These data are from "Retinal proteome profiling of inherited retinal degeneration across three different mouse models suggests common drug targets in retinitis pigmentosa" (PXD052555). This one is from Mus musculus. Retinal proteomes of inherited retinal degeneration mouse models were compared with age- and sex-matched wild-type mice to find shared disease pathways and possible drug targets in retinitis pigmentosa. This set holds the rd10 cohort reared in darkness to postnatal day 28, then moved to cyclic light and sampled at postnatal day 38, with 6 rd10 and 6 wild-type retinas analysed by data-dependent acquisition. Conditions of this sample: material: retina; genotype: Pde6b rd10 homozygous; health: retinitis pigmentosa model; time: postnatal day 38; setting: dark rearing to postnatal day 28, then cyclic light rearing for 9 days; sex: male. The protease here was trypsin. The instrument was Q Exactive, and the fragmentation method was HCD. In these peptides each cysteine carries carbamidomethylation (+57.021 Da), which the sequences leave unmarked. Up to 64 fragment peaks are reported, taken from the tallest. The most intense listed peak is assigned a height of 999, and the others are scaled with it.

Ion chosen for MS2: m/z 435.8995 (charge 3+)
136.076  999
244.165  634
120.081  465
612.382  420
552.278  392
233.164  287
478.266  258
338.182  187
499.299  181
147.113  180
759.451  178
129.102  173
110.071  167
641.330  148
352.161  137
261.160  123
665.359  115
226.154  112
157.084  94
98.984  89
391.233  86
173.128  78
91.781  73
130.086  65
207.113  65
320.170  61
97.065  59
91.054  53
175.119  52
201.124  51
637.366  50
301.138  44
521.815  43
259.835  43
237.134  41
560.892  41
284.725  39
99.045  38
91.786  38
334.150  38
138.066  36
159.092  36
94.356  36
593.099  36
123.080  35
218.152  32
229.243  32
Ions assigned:
imm. Y 136.076
y2 244.165
imm. F 120.081
b5 552.278
y4 478.266
b3 338.182
y1 147.113
y1-H2O 129.102
imm. H 110.071
y5 641.330
HVD internal 352.161
b6 665.359
y2-H2O 226.154
y3 391.233
a2 173.128
y1-NH3 130.086
b3-H2O 320.170
b2 201.124
a6 637.366
HV internal 237.134
Likeliest peptide: SIHVDIYSFPK
Confidence: confident, 99%
Mods: none | Formula: C62H92N14O17 | Error: +0.1 ppm | Matched intensity: 66% | Cleavages seen: 8 of 10